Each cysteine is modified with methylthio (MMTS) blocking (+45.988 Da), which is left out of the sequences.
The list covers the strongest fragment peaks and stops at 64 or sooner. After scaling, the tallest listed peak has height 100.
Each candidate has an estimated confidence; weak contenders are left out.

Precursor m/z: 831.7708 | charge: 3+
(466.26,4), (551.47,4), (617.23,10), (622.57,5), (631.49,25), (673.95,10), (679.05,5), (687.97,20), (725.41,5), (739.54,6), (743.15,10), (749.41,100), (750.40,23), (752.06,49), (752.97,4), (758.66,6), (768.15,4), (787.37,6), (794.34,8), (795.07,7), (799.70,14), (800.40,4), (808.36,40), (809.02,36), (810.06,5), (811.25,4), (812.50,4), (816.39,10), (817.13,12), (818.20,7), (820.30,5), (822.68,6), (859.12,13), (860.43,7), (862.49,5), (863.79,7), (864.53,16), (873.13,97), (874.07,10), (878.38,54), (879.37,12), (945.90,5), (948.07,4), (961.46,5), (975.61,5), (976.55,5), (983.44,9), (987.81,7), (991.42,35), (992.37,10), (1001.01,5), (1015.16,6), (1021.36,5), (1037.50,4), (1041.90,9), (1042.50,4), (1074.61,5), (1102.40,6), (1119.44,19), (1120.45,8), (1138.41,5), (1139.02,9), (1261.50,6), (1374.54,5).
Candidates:
1) THNIPLGEVTQALQLEPSAFEAK - 90%
Modifications: none
Molecular formula: C111H177N29O36
Theoretical neutral mass: 2492.2911 Da
Error: -0.2 ppm
Explained intensity: 64%
Species: Bemisia tabaci
Neutral mass: 2492.291 Da
Identified fragments:
- 466.26: b4
- 617.23: y11^2
- 631.49: b12^2
- 687.97: b13^2
- 749.41: y7
- 750.40: y7 isotope
- 752.06: b14^2
- 808.36: b15^2
- 816.39: y15^2
- 860.43: y8-18
- 862.49: b8
- 873.13: b16^2
- 878.38: y8
- 879.37: y8 isotope
- 961.46: b9
- 991.42: y9
- 992.37: y9 isotope
- 1119.44: y10
- 1120.45: y10 isotope
- 1139.02: b21^2
- 1261.50: b12
- 1374.54: b13

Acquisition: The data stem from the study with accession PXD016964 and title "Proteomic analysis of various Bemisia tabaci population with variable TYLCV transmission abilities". organism=Bemisia tabaci. Conditions of this sample: material: whole adult insects; medium: cotton seedlings. The proteins underwent trypsin digestion. The experiment used LTQ Orbitrap Velos as its mass spectrometer. Fragment masses are of low resolution, good to about 0.5 m/z.